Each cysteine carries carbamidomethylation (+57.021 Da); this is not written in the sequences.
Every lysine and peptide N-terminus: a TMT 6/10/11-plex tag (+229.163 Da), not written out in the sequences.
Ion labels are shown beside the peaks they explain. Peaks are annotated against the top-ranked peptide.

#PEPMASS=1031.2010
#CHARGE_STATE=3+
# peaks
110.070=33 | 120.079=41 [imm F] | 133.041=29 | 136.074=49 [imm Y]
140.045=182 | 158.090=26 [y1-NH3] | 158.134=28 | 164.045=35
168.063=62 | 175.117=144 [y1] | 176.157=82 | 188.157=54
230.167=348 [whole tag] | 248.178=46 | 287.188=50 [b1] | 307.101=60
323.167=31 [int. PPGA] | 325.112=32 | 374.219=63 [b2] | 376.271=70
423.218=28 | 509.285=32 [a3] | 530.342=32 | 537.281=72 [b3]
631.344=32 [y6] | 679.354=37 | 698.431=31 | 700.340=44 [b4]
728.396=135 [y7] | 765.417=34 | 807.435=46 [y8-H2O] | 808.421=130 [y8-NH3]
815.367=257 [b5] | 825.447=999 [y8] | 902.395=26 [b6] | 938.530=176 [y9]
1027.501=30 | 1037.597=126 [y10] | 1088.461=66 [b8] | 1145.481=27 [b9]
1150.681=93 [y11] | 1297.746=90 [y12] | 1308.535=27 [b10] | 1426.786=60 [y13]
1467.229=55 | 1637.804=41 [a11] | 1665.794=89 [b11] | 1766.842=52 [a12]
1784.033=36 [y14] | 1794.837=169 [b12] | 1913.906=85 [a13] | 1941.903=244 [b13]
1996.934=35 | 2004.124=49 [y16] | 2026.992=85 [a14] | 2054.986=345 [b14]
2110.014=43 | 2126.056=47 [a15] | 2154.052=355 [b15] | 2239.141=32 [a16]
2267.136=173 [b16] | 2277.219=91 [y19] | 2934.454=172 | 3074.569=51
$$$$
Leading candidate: GSYYDSGEGYKEFLVIPPGATNLR
Estimated confidence: almost certain
Calculated mass: 3090.6068 Da
Share of listed intensity explained: 80%
Cleavages seen: 18 of 23
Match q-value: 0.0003
Protein match: PLAC domain-containing protein (NEMVEDRAFT_v1g99266, A7RZX8)
Protein positions: 127-150
Protein's organism: Nematostella vectensis

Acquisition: Sampled organism(s): Nematostella vectensis. Protein digestion was performed with trypsin. The mass spectrometer was Q Exactive.